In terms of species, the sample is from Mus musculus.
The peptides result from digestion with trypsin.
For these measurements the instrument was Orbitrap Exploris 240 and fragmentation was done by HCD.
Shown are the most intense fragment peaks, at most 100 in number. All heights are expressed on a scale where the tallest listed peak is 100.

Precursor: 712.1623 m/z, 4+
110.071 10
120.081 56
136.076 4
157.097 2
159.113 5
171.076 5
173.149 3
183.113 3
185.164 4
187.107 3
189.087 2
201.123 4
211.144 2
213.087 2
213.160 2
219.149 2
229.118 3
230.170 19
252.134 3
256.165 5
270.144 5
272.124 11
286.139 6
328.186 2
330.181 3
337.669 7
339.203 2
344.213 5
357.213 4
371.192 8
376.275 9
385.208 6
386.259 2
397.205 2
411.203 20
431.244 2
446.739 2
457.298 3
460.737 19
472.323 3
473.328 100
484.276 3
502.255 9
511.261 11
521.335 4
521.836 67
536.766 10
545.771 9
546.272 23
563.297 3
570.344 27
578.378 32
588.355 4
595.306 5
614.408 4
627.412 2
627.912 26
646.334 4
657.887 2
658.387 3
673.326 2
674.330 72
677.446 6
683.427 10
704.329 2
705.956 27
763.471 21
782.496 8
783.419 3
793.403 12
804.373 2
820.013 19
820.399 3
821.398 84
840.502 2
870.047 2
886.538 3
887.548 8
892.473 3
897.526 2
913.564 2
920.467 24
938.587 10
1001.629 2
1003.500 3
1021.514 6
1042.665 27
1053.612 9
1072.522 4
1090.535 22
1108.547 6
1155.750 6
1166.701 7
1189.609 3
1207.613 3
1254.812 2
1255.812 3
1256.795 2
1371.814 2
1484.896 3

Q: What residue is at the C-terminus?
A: It is lysine (K).

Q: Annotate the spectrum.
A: y1+ +K[+229.1629] (376.275); y2+ +P (473.328); y3+ +D (588.355); y5+ +PK[+229.1629] (1042.665); y5++ (521.836); y6+ +L (1155.750); y6++ (578.378); y7+ +V (1254.812); y7++ (627.912); y8++ +V (677.446); y9++ +G (705.956); y10++ +D (763.471); y11++ +L (820.013); b1+ +[+229.1629]-N (344.213); b2+ +S (431.244); b3+ +D (546.272); b4+ +Q (674.330); b5+ +F (821.398); b6+ +V (920.467); b7+ +T (1021.514); b8+ +S (1108.547); b9+ +V (1207.613); y3-H2O+ (570.344); b5-NH3+ (804.373); b7-H2O+ (1003.500); b8-H2O+ (1090.535); b9-H2O+ (1189.609); a4+ (646.334); a5+ (793.403); a6+ (892.473); int. GV (157.097); int. SV-CO (159.113); int. TS-H2O (171.076); int. VT-H2O (183.113); int. VL-CO (185.164); int. SV (187.107); int. TS (189.087); int. VT (201.123); int. LP (211.144); int. DP (213.087); int. VL (213.160); int. LD (229.118); int. GVV (256.165); int. DGV (272.124); int. LDG (286.139); int. VLD (328.186); int. DGVV (371.192); int. VLDG (385.208); int. LPK[+229.1629]D (683.427); imm. F (120.081); intact tag (230.170); y7+ M+1 (1255.812)

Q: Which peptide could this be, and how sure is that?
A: [+229.1629]-NSDQFVTSVLDGVVLPK[+229.1629]DPK[+229.1629] (near certain, 99%)